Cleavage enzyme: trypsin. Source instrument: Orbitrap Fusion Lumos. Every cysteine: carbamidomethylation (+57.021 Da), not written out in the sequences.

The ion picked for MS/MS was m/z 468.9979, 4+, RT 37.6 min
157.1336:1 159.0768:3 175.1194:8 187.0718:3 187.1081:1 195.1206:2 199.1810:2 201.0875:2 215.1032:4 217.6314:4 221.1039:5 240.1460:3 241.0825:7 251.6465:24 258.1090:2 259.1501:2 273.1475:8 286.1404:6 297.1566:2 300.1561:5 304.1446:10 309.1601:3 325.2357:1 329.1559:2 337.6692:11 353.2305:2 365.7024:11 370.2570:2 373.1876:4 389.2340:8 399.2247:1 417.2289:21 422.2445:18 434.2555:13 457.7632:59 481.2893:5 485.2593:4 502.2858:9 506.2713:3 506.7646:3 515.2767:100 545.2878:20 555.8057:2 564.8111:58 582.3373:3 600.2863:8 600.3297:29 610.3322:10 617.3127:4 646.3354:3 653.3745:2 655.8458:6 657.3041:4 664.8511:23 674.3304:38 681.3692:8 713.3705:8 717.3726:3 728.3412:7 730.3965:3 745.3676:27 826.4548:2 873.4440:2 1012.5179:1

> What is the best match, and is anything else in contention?
1) RM(ox)LQEAVDALIDNGRR: very strong, 99%

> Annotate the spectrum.
y9²⁺ 515.2767, y8²⁺ 457.7632, y10²⁺ 564.8111, b5 674.3304, y11²⁺ 600.3297, b6 745.3676, y4²⁺ 251.6465, y12²⁺ 664.8511, b3 417.2289, b4 545.2878, y7²⁺ 422.2445, y6²⁺ 365.7024, b5²⁺ 337.6692, b2 304.1446, b5-CH4SO 610.3322, y4 502.2858, b6-CH4SO 681.3692, y5-NH3 600.2863, a3 389.2340, y6-NH3 713.3705, b4²⁺ 273.1475, y1 175.1194, b6-NH3 728.3412, internal AVD 286.1404, y12-H2O²⁺ 655.8458, y5-H2O²⁺ 300.1561, b4-CH4SO 481.2893, y5 617.3127, internal VD 215.1032, y4-NH3 485.2593, b6²⁺ 373.1876, b5-NH3 657.3041, a6 717.3726, y9-NH3²⁺ 506.7646, y5²⁺ 309.1601, internal DA 187.0718, y9-H2O²⁺ 506.2713, a5 646.3354, y6 730.3965, internal DA-CO 159.0768, b2-CH4SO 240.1460, b5-NH3²⁺ 329.1559, y10-H2O²⁺ 555.8057, b3-CH4SO 353.2305, y7-NH3 826.4548, internal QE 258.1090, internal EA 201.0875, internal VD-CO 187.1081, y9-NH3 1012.5179, internal VDAL 399.2247